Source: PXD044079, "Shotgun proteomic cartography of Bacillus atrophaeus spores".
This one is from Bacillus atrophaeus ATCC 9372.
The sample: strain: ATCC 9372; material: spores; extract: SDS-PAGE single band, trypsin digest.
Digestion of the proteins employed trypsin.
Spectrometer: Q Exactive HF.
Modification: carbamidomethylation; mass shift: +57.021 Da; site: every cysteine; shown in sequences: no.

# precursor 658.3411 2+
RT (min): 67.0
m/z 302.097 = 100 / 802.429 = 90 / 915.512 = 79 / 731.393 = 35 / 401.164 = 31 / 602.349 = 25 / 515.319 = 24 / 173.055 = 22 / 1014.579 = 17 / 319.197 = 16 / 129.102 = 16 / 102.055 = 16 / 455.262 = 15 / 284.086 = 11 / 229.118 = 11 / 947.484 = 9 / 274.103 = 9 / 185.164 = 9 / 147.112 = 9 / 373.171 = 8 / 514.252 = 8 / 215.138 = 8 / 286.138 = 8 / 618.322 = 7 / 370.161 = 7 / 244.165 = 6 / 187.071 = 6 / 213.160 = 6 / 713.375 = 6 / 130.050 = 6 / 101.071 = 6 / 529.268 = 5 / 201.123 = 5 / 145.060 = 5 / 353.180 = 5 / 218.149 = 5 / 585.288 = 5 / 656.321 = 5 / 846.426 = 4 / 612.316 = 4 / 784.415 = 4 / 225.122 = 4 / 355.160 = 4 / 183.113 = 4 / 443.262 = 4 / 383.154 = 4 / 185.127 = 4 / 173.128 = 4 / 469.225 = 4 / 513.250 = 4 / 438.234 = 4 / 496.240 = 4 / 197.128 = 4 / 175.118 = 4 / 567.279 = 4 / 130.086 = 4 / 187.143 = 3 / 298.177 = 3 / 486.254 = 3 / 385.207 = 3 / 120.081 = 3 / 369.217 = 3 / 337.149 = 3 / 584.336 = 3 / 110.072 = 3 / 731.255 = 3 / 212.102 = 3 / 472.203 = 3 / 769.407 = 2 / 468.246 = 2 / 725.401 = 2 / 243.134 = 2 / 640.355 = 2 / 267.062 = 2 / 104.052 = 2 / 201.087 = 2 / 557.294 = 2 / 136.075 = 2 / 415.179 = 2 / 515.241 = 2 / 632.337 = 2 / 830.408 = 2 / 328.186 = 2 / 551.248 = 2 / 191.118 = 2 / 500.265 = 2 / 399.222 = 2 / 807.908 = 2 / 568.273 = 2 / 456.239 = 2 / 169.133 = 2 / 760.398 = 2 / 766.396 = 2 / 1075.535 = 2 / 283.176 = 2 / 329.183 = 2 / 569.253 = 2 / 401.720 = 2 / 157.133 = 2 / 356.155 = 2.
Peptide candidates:
1. DGEVLAESPVTAK - very strong
Modifications: none
Monoisotopic mass: 1314.6667 Da
Precursor mass error: +0.7 ppm
Intensity explained: 76%
Bond coverage: 10 of 12
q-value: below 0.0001
Source protein: serine-type D-Ala-D-Ala carboxypeptidase (BATR1942_10020, A0ABM5LYH5)
Organism: Bacillus atrophaeus
Neutral mass: 1314.668 Da
Residues the ladder does not order: D1-G2, P9-V10
Marked peaks:
102.055 imm(E)
129.102 y1-H2O
130.086 y1-NH3
145.060 a2
147.112 y1
157.133 int. LA-CO
169.133 int. PV-CO
173.055 b2
185.127 int. LA
185.164 int. VL-CO
187.071 int. GE
197.128 int. PV
201.087 int. AE
201.123 y2-NH3
213.160 int. VL
218.149 y2
229.118 int. EV
274.103 a3
284.086 b3-H2O
286.138 int. GEV
298.177 int. PVT
302.097 b3
319.197 y3
373.171 a4
383.154 b4-H2O
385.207 int. SPVT
399.222 int. GEVL
401.164 b4
401.720 y8²⁺
486.254 a5
496.240 b5-H2O
514.252 b5
515.319 y5
557.294 a6
567.279 b6-H2O
584.336 y6-H2O
585.288 b6
602.349 y6
713.375 y7-H2O
731.393 y7
784.415 y8-H2O
802.429 y8
915.512 y9
1014.579 y10